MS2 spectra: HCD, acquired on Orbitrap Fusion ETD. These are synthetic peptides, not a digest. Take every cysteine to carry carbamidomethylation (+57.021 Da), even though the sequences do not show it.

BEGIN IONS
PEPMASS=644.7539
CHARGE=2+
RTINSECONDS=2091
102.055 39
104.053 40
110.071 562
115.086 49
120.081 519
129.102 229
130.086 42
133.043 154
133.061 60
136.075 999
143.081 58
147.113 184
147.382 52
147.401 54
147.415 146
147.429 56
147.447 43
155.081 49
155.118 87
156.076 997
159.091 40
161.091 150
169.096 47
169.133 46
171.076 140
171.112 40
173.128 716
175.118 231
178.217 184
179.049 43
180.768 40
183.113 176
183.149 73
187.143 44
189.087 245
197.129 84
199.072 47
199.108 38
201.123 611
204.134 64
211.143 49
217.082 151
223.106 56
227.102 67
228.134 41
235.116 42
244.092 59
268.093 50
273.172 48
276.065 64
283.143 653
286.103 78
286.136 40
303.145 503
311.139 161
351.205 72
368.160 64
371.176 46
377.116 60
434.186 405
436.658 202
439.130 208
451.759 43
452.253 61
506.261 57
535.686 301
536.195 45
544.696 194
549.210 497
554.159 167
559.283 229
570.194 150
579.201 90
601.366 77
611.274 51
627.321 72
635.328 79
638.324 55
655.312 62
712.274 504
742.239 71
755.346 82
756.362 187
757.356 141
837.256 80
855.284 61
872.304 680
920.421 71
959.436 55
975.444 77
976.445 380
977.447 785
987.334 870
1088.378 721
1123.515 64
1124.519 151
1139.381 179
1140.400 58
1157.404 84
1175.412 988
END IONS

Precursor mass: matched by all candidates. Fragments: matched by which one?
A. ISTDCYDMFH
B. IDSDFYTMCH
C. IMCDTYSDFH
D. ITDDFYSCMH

(A)
How many b and y ions does each candidate match? 12 for A, 2 for B, 3 for C and 3 for D.

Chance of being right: 99%
Peak assignments: 156.076 is y1; 303.145 is y2; 434.186 is y3; 549.210 is y4; 712.274 is y5; 872.304 is y6; 436.658 is y6++; 987.334 is y7; 1088.378 is y8; 544.696 is y8++; 1175.412 is y9; 201.123 is b2; 535.686 is y8-H2O++; 1157.404 is y9-H2O; 579.201 is y9-H2O++; 183.113 is b2-H2O; 173.128 is a2; 161.091 is ST-CO internal; 171.076 is ST-H2O internal; 189.087 is ST internal; 199.072 is TD-H2O internal; 217.082 is TD internal; 276.065 is DC internal; 377.116 is TDC internal; 439.130 is DCY internal; 554.159 is DCYD internal; 104.053 is M immonium; 110.071 is H immonium; 120.081 is F immonium; 133.043 is C(cam) immonium; 136.075 is Y immonium; 536.195 is y8-H2O++ iso1